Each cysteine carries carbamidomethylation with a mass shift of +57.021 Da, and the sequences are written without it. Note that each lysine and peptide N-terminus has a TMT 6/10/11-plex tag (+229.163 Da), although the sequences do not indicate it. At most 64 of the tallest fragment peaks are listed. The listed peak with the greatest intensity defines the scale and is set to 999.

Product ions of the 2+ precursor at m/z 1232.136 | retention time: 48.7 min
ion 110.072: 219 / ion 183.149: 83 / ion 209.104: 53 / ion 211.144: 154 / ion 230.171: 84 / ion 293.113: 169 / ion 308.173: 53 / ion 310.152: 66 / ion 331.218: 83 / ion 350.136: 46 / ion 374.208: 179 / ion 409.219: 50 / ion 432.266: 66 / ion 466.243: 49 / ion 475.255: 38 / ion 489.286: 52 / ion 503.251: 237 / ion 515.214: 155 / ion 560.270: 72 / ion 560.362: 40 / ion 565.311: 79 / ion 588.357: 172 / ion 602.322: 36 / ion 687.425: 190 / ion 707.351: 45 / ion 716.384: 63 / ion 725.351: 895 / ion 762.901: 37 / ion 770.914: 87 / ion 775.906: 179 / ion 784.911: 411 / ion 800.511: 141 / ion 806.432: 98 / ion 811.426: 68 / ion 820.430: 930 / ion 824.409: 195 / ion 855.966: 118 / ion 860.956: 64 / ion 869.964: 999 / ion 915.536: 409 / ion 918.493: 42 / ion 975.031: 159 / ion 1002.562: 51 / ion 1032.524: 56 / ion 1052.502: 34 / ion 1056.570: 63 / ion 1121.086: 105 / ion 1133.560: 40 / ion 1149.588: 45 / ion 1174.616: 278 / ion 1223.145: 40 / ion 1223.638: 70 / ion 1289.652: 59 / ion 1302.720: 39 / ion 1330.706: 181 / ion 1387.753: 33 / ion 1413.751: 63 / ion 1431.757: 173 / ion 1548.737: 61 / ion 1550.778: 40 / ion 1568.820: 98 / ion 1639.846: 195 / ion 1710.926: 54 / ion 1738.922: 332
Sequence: TTGVVLDSGDGVTHAVPIYEGF - confident
Modified residues: only the fixed ones; Calculated monoisotopic mass: 2462.2532 Da; Matched intensity: 89%; Bond coverage: 19 of 21; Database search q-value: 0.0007; Specificity: one end was not made by the enzyme; Stretches of unproven order: G9-D10, G11-V12
Fragment matches: 110.072 (H immonium); 183.149 (int. PI-CO); 209.104 (int. HA); 211.144 (int. PI); 230.171 (whole tag); 293.113 (int. YE); 308.173 (int. HAV); 310.152 (int. THA); 331.218 (b1); 350.136 (int. YEG); 374.208 (int. PIY); 409.219 (int. VTHA); 432.266 (b2); 489.286 (b3); 503.251 (int. PIYE); 515.214 (y4); 560.270 (int. PIYEG); 560.362 (a4); 588.357 (b4); 687.425 (b5); 725.351 (y6); 775.906 (b14-H2O 2+); 784.911 (b14 2+); 800.511 (b6); 811.426 (b15-H2O 2+); 820.430 (b15 2+); 860.956 (b16-H2O 2+); 869.964 (b16 2+); 915.536 (b7); 918.493 (b17 2+); 975.031 (b18 2+); 1002.562 (b8); 1032.524 (y9); 1056.570 (b19 2+); 1121.086 (b20 2+); 1133.560 (y10); 1149.588 (b21 2+); 1174.616 (b10); 1289.652 (y12); 1302.720 (a12); 1330.706 (b12); 1413.751 (b13-H2O); 1431.757 (b13); 1548.737 (y15); 1568.820 (b14); 1639.846 (b15); 1710.926 (a16); 1738.922 (b16)

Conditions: The analysed material came from Rattus norvegicus. Recorded for this sample: material: adenohypophysis; multiplexed conditions: negative control and GnRH (gonadorelin) treated. The peptides come from proteins digested with trypsin. The instrument in this experiment was Q Exactive HF; ions were fragmented by HCD.